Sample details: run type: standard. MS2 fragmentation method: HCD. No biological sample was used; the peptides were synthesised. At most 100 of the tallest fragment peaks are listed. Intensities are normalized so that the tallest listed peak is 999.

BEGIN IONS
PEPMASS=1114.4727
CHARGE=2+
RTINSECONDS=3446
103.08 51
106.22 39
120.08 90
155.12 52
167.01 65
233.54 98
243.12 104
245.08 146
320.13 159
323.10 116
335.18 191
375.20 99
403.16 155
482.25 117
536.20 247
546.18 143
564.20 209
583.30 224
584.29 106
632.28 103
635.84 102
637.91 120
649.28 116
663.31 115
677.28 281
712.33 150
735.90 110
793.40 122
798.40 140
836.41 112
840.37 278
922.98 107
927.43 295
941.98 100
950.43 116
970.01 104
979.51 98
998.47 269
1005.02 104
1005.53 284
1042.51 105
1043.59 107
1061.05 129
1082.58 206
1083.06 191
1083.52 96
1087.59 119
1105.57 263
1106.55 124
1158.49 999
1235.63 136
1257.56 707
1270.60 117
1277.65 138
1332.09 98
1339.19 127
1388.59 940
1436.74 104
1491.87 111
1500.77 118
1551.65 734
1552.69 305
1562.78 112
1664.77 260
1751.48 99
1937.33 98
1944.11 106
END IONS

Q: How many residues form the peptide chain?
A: Its length is 19 residues.

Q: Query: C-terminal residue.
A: Residue: lysine (K).

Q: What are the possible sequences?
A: DEDGFLYMVC[Carbamidomethyl]ASQETFGMK
Est. probability: 99%
Could also be: -

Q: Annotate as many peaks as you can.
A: 120.08 immonium F | 245.08 b2 | 320.13 internal DGF | 335.18 y3 | 482.25 y4 | 536.20 a5 | 546.18 b5-H2O | 564.20 b5 | 583.30 y5 | 677.28 b6 | 712.33 y6 | 927.43 y8 | 998.47 y9 | 1158.49 y10 | 1257.56 y11 | 1388.59 y12 | 1551.65 y13 | 1664.77 y14

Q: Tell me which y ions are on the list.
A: y3, y4, y5, y6, y8, y9, y10, y11, y12, y13 and y14.